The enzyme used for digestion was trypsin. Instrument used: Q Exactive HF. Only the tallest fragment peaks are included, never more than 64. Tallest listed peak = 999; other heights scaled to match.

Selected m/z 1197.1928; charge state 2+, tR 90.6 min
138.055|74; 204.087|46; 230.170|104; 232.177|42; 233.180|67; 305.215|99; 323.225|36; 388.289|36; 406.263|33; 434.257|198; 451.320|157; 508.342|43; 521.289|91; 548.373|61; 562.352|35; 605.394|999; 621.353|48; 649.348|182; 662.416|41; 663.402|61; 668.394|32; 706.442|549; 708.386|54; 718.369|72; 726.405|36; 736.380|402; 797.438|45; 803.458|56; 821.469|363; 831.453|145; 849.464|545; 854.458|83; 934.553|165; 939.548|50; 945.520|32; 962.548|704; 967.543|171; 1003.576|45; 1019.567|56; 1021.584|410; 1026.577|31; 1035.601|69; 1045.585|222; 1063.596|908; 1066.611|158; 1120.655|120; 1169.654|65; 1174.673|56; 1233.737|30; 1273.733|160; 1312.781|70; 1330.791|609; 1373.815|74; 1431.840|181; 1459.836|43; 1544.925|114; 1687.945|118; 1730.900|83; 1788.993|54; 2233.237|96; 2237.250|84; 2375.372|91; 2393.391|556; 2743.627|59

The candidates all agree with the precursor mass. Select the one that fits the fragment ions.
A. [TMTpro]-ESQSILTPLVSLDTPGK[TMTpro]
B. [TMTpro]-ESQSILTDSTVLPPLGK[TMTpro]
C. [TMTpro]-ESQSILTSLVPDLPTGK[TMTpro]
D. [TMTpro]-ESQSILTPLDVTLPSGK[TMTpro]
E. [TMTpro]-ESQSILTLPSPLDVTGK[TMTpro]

Answer: A

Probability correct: 99%
Identified fragments:
451.320  y1
508.342  y2
605.394  y3
706.442  y4
821.469  y5
934.553  y6
1021.584  y7
1120.655  y8
1233.737  y9
1330.791  y10
1431.840  y11
1544.925  y12
434.257  b1
521.289  b2
649.348  b3
736.380  b4
849.464  b5
962.548  b6
1063.596  b7
1273.733  b9
1459.836  b11
1687.945  b13
1788.993  b14
803.458  y5-H2O
1003.576  y7-H2O
1312.781  y10-H2O
718.369  b4-H2O
831.453  b5-H2O
945.520  b6-NH3
1045.585  b7-H2O
406.263  a1
621.353  a3
708.386  a4
1035.601  a7
2393.391  prec
305.215  tag ion